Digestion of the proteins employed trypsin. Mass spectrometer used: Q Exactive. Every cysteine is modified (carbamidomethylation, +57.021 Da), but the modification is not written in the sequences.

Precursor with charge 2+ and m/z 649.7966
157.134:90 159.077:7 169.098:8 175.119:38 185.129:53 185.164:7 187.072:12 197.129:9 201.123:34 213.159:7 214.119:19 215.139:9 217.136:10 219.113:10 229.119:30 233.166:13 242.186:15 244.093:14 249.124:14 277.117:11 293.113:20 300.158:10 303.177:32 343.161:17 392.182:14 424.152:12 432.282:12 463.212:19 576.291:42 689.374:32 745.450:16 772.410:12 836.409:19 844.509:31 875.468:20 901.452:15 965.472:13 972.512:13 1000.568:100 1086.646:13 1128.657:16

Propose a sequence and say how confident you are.
DAFEM[Oxidation]LLCGAR
Certainty: 99%

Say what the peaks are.
159.077 a2
175.119 y1
187.072 b2
303.177 y3
424.152 int. FEM[Oxidation]
463.212 y4
576.291 y5
689.374 y6
772.410 y7-CH4SO
836.409 y7
901.452 y8-CH4SO

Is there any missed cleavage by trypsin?
It has none.

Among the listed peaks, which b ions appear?
b2.

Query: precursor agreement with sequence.
The calculated value is m/z 649.7970, and the resulting error is -0.7 ppm.